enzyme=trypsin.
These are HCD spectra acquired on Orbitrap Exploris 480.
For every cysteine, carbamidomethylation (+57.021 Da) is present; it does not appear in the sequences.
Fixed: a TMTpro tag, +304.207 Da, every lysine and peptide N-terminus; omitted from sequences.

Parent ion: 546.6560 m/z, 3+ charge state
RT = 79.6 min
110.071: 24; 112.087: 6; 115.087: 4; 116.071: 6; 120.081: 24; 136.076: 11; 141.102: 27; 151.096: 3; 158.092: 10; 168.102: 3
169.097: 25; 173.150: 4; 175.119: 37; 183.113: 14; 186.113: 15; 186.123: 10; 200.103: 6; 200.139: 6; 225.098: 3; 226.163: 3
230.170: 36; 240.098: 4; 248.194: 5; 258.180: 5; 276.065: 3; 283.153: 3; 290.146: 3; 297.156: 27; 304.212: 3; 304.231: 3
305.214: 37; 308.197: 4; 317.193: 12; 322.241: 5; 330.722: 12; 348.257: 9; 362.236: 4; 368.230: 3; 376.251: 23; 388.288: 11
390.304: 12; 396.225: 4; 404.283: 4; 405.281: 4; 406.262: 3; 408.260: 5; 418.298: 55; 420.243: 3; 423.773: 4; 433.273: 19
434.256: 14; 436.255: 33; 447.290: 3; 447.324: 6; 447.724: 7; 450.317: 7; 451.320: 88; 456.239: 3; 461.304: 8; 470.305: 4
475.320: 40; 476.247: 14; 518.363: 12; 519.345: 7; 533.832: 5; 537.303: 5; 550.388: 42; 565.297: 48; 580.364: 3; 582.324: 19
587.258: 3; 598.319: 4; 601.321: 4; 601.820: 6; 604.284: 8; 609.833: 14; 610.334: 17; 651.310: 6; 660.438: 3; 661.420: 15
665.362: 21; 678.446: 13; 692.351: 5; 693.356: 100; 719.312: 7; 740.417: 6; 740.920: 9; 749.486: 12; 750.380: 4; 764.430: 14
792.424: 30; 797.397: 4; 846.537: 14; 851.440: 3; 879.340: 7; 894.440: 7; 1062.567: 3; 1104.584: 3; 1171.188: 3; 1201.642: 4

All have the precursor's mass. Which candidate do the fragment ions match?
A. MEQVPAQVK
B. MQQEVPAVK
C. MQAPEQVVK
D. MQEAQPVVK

Answer: A, MEQVPAQVK.

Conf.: 0.99
Assigned peaks: 226.163 -> y1^2 | 297.156 -> PAQ internal | 305.214 -> cleaved tag | 396.225 -> QVPA internal | 408.260 -> a1 | 423.773 -> y5^2 | 436.255 -> b1 | 451.320 -> y1 | 537.303 -> a2 | 550.388 -> y2 | 565.297 -> b2 | 660.438 -> y3-H2O | 661.420 -> y3-NH3 | 665.362 -> a3 | 678.446 -> y3 | 693.356 -> b3 | 749.486 -> y4 | 764.430 -> a4 | 792.424 -> b4 | 846.537 -> y5